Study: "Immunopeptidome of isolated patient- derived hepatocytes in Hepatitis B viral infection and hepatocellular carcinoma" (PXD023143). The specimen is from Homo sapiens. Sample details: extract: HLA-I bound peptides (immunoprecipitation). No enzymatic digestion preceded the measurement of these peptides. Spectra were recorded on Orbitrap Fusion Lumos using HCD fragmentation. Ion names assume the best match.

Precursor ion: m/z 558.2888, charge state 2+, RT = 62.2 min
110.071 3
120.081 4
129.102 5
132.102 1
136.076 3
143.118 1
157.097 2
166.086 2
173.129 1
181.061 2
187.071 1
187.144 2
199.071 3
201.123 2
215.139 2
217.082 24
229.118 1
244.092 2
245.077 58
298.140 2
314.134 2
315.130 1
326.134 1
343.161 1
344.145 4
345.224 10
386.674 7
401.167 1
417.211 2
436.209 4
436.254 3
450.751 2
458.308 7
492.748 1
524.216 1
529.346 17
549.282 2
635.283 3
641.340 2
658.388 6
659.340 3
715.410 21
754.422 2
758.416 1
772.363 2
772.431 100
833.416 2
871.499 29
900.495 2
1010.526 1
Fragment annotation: y8 (772.431) | b2 (245.077) | y9 (871.499) | a2 (217.082) | y7 (715.410) | y5 (529.346) | y3 (345.224) | y4 (458.308) | y6 (658.388) | int VG-CO (129.102) | b3 (344.145) | y9²⁺ (436.254) | int VG (157.097) | y8-H2O (754.422) | int GGE (244.092) | prec-H2O²⁺ (549.282) | int EV-CO (201.123) | int GGEA (315.130) | int GE (187.071) | int EV (229.118) | b3-H2O (326.134) | int EVGG (343.161) | b4 (401.167) | y1 (132.102)
Candidate sequences:
* DEVGGEALGRL, 99%
Calculated monoisotopic mass: 1114.5619 Da; Explained intensity: 83%; Measured neutral mass: 1114.563 Da